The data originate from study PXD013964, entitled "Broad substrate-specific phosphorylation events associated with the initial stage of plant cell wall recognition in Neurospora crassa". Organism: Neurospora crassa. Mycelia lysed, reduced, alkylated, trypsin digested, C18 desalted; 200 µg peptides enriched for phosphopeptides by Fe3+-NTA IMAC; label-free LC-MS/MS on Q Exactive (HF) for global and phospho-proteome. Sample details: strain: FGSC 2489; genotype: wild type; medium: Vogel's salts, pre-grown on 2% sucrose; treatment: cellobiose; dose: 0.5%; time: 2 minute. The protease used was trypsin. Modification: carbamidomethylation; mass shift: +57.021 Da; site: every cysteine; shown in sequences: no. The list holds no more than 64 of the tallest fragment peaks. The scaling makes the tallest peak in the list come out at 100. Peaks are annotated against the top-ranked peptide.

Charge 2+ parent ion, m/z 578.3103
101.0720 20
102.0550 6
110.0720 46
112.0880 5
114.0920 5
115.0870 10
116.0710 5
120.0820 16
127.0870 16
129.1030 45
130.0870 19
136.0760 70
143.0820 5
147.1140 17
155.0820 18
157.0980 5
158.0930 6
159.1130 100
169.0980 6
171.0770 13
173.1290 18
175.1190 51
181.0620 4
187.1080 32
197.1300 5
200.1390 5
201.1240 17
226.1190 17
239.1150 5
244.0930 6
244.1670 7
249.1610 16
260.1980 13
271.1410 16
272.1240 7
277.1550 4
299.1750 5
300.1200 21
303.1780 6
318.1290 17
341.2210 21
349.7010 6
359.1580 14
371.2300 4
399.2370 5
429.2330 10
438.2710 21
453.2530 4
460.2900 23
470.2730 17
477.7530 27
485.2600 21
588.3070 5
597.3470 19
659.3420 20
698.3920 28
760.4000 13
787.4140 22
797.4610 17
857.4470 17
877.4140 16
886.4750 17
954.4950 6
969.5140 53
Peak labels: y1 +R at 175.1190, y4 +SVV at 460.2900, y5 +H at 597.3470, y5²⁺ at 299.1750, y6 +T at 698.3920, y6²⁺ at 349.7010, y7 +V at 797.4610, y7²⁺ at 399.2370, y9 +GD at 969.5140, y9²⁺ at 485.2600, b2 +SV at 187.1080, b4 +GD at 359.1580, y1-NH3 at 158.0930, b2-H2O at 169.0980, b3-H2O at 226.1190, a2 at 159.1130, VG-CO internal at 129.1030, VG internal at 157.0980, VT-CO internal at 173.1290, VT internal at 201.1240, TH internal at 239.1150, VGD internal at 272.1240, H immonium at 110.0720, R-NH3 immonium at 112.0880
Suggested sequence: SVGDVTHSVVR, probability 99%
Chemical formula: C48H82N16O17 | Calculated monoisotopic mass: 1154.6044 Da | Explained intensity: 50% | Protein: Uncharacterized protein (NCU02002, Q7SFM9) | Species: Neurospora crassa | Precursor neutral mass: 1154.606 Da